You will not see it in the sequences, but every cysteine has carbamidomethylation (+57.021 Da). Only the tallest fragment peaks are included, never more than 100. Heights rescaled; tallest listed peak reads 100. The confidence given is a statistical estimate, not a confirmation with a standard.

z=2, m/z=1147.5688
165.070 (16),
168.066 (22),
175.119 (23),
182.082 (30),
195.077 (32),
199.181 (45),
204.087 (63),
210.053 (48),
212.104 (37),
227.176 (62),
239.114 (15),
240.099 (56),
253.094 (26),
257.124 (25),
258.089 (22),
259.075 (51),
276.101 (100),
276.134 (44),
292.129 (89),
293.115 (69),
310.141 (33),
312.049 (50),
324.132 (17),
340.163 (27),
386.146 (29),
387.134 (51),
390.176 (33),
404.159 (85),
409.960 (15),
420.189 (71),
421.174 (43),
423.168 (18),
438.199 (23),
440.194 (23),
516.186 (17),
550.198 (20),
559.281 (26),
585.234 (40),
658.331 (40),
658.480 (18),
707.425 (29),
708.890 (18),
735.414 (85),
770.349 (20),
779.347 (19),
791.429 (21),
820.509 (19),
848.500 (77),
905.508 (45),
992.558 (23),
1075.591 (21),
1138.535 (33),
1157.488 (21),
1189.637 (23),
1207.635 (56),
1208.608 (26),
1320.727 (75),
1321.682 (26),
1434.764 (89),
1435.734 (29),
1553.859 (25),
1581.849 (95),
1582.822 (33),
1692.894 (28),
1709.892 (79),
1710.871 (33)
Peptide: LLATQAHLGSTNLNFQM[+15.9949]QQY, confident, 99%
Modifications: oxidation on M17; Calculated monoisotopic mass: 2293.1161 Da; Precursor error: +3.0 ppm; Explained intensity: 60%; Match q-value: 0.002; Protein match: Small ribosomal subunit protein uS2 (rps-0, P46769); Peptide ends: one end was not made by the enzyme; Order taken from the database: A3-H7, G9-S10, T11-N12
Peak labels: 182.082 = y(1); 310.141 = y(2); 438.199 = y(3); 585.234 = y(4); 227.176 = b(2); 735.414 = b(7); 848.500 = b(8); 992.558 = b(10); 1207.635 = b(12); 1320.727 = b(13); 1434.764 = b(14); 1581.849 = b(15); 791.429 = b(15)^2+; 1709.892 = b(16); 292.129 = y(2)-H2O; 293.115 = y(2)-NH3; 420.189 = y(3)-H2O; 421.174 = y(3)-NH3; 1075.591 = b(11)-H2O; 1189.637 = b(12)-H2O; 708.890 = b(14)-H2O^2+; 1692.894 = b(16)-NH3; 199.181 = a(2); 707.425 = a(7); 820.509 = a(8); 257.124 = int(QQ); 276.101 = int(QM[+15.9949]); 276.134 = int(FQ); 390.176 = int(NFQ); 404.159 = int(QM[+15.9949]Q); 423.168 = int(FQM[+15.9949])

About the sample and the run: The study covers Caenorhabditis elegans and Homo sapiens. Protease: trypsin. Instrument: Q Exactive HF, HCD.